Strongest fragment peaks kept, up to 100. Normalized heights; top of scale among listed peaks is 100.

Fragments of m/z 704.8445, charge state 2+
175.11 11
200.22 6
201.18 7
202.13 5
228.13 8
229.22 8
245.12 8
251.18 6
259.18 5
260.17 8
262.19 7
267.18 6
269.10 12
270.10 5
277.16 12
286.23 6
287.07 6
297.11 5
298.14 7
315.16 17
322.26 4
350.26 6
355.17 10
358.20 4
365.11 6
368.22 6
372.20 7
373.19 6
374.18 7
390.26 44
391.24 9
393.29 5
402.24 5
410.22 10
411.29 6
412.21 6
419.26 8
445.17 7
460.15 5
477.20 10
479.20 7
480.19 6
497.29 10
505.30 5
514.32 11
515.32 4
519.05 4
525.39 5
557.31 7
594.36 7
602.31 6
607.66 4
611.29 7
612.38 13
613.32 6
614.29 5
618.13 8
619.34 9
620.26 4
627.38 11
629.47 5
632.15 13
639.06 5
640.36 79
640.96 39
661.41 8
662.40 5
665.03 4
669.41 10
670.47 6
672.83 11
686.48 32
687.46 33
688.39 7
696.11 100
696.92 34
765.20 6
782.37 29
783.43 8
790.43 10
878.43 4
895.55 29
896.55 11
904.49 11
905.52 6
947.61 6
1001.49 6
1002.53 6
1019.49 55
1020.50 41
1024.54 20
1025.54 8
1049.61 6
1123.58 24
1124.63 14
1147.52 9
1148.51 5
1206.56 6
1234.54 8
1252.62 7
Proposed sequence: ERVELYNDQSR
Assignment confidence: confident
PTMs: none
Molecular formula: C58H93N19O22
Calculated mass: 1407.6743 Da
Error: +0.1 ppm
Matched intensity: 54%
Bond coverage: 10 of 10
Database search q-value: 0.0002
Stretches of unproven order: none
Peaks accounted for:
mz,ion
175.11,y1 +R
262.19,y2 +S
390.26,y3 +Q
505.30,y4 +D
619.34,y5 +N
782.37,y6 +Y
895.55,y7 +L
1024.54,y8 +E
1123.58,y9 +V
640.36,y10^2 +R
286.23,b2 +ER
514.32,b4 +VE
627.38,b5 +L
790.43,b6 +Y
904.49,b7 +N
1019.49,b8 +D
1147.52,b9 +Q
1234.54,b10 +S
245.12,y2-NH3
372.20,y3-H2O
602.31,y5-NH3
878.43,y7-NH3
269.10,b2-NH3
368.22,b3-NH3
497.29,b4-NH3
1001.49,b8-H2O
696.11,precursor-H2O^2
391.24,y3 M+1
515.32,b4 M+1
620.26,y5 M+1
783.43,y6 M+1
896.55,y7 M+1
905.52,b7 M+1
1020.50,b8 M+1
1025.54,y8 M+1
1124.63,y9 M+1
1148.51,b9 M+1

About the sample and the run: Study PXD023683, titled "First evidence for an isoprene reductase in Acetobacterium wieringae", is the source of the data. enzyme=trypsin. Data were collected with HCD fragmentation on Orbitrap Fusion Lumos. Fragments were measured at unit resolution, so match them within 0.5 m/z.